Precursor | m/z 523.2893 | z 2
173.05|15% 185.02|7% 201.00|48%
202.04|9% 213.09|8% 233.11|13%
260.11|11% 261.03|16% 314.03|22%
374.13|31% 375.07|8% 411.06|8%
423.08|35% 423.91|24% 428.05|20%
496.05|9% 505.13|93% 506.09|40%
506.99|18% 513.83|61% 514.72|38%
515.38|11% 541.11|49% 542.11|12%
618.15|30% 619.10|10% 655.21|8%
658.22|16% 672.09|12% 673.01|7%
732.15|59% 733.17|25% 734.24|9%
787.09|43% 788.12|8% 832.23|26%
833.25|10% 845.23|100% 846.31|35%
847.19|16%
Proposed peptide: AELNIMNLK
Estimated probability: 99%
Theoretical neutral mass: 1044.5638 Da
Mass error: +0.3 ppm
Explained intensity: 72%
Bond coverage: 6 of 8
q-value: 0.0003
Observed mass: 1044.564 Da
Stretches of unproven order: A1-E2, L8-K9
Fragment annotation: a2 (173.05), b2 (201.00), y2 (260.11), b3 (314.03), y3 (374.13), y3 M+1 (375.07), b4-NH3 (411.06), y7++ (423.08), b4 (428.05), y4 (505.13), y4 M+1 (506.09), precursor-H2O++ (513.83), b5 (541.11), b5 M+1 (542.11), y5 (618.15), y5 M+1 (619.10), b6-NH3 (655.21), b6 (672.09), b6 M+1 (673.01), y6 (732.15), y6 M+1 (733.17), y7 (845.23), y7 M+1 (846.31)

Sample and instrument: The digesting enzyme was trypsin. Spectra were acquired by CID fragmentation. Low-resolution MS/MS; allow 0.5 m/z on fragment masses.